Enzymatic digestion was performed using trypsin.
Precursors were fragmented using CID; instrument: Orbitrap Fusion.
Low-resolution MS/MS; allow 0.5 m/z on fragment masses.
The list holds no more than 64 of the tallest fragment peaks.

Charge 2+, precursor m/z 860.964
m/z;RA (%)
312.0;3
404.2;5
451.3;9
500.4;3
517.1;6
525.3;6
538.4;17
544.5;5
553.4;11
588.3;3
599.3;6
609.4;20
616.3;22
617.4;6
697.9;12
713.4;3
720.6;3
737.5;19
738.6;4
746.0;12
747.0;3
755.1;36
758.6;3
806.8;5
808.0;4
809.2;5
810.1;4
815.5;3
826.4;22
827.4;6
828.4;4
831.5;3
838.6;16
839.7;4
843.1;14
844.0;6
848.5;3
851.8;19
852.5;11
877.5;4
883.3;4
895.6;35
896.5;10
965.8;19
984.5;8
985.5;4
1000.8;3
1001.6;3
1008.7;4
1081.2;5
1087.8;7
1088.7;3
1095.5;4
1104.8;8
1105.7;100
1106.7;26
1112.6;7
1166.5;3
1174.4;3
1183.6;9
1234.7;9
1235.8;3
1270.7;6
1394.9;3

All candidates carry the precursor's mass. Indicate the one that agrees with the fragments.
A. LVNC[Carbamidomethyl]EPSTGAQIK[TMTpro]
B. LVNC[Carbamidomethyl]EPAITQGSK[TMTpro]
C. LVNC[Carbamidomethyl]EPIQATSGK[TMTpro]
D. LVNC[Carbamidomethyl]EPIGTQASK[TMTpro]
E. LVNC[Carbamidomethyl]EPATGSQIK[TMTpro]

D, which is LVNC[Carbamidomethyl]EPIGTQASK[TMTpro]. Matching b and y ions: 12 for A, 14 for B, 14 for C, 21 for D and 12 for E.

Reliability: very high
Peak labels: 451.3 y1; 538.4 y2; 553.4 y8^2; 588.3 a5; 599.3 b5-NH3; 609.4 y3; 616.3 b5; 617.4 b5 isotope; 697.9 y10^2; 713.4 b6; 737.5 y4; 738.6 y4 isotope; 746.0 y11-H2O^2; 755.1 y11^2; 826.4 b7; 827.4 b7 isotope; 838.6 y5; 839.7 y5 isotope; 851.8 precursor-H2O^2; 877.5 y6-H2O; 883.3 b8; 895.6 y6; 896.5 y6 isotope; 984.5 b9; 985.5 b9 isotope; 1008.7 y7; 1087.8 y8-H2O; 1095.5 b10-NH3; 1105.7 y8; 1106.7 y8 isotope; 1112.6 b10; 1166.5 b11-NH3; 1183.6 b11; 1234.7 y9; 1235.8 y9 isotope; 1270.7 b12; 1394.9 y10